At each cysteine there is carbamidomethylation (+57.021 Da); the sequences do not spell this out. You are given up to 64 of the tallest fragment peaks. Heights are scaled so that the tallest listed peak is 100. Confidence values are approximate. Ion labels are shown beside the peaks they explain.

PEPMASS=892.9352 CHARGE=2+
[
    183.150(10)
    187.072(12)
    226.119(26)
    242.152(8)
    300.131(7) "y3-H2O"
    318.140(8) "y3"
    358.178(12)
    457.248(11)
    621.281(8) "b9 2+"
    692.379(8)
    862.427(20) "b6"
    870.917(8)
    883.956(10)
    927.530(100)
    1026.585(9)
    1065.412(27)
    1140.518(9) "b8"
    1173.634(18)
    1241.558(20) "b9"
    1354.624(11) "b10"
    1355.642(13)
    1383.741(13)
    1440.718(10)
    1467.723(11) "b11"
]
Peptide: RWVYEQYDTLIQGN (prob. 90%)
Elemental formula: C81H117N21O25; Calculated mass: 1783.8529 Da; Precursor mass error: +1.6 ppm; Matched intensity: 24%; Cleavages seen: 5 of 13; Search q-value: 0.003; Measured neutral mass: 1783.856 Da; Order not shown by the fragments: R1-Q6, Y7-D8, Q12-N14

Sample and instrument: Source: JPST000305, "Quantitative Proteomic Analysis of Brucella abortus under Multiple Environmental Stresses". Origin (species): Brucella abortus. Cells were washed, sonicated in lysis buffer, then proteins were reduced, alkylated and trypsin-digested in solution. Nano-LC C18, 195 min gradient, Q Exactive HF, data-dependent top-15 HCD, label-free quantification with Proteome Discoverer/SEQUEST. Peptides were produced with trypsin as the protease.